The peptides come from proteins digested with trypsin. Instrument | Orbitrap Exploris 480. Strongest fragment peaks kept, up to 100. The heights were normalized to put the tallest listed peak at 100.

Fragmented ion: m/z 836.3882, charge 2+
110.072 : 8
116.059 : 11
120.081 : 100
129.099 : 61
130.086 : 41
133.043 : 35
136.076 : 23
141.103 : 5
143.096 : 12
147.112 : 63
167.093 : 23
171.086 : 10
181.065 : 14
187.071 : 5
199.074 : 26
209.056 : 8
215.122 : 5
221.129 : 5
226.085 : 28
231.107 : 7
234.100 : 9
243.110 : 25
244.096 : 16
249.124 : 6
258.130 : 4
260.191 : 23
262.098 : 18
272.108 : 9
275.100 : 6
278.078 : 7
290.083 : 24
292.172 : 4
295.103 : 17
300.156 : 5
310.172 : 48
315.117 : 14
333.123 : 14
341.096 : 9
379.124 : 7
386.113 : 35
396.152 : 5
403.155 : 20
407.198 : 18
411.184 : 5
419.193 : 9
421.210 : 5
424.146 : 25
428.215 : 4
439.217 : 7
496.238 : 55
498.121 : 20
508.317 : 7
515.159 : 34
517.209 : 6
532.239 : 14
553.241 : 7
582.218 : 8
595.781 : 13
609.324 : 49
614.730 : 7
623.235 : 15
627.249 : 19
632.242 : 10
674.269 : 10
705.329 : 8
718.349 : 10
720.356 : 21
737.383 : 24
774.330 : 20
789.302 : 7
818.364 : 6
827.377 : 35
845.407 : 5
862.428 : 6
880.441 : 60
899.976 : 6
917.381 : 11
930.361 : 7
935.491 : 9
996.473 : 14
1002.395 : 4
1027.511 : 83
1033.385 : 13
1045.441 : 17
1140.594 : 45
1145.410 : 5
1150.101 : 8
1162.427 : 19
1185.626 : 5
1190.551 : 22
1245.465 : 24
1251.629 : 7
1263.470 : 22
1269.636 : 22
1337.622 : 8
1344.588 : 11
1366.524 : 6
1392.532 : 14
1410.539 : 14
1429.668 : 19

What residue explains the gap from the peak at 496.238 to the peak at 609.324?
A residue mass of 113.084, that of leucine or isoleucine (L/I), matches the observed gap of 113.086.

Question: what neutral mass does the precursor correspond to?
1670.762 Da, where the mass equals 2 times (m/z − 1.00728).

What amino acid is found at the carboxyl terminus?
Residue: lysine (K).

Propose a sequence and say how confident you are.
QNC(+57.02)ELFE(+14.02)QLGEYK
Estimated confidence: 0.90

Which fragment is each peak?
y1 +K at 147.112, y2 +Y at 310.172, y3 +E at 439.217, y4 +G at 496.238, y5 +L at 609.324, y6 +Q at 737.383, y7 +E(+14.02) at 880.441, y8 +F at 1027.511, y9 +L at 1140.594, y10 +E at 1269.636, y11 +C(+57.02) at 1429.668, b2 +QN at 243.110, y1-NH3 at 130.086, y3-H2O at 421.210, y6-NH3 at 720.356, y7-H2O at 862.428, y10-H2O at 1251.629, b2-NH3 at 226.085, b3-NH3 at 386.113, b4-NH3 at 515.159, b5-H2O at 627.249, b6-H2O at 774.330, b7-H2O at 917.381, b8-H2O at 1045.441, b11-H2O at 1344.588, precursor-H2O 2+ at 827.377, GE internal at 187.071, C(+57.02)E internal at 290.083, LGE internal at 300.156, FE(+14.02)Q internal at 419.193, QLGE internal at 428.215, NC(+57.02)EL internal at 517.209, imm(F) at 120.081, imm(C(cam)) at 133.043, imm(Y) at 136.076

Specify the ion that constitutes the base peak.
The annotation at m/z 120.081 is imm(F), which stands for the immonium ion of phenylalanine.

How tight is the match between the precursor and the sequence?
m/z calculated: 836.3878. Resulting error: +0.5 ppm.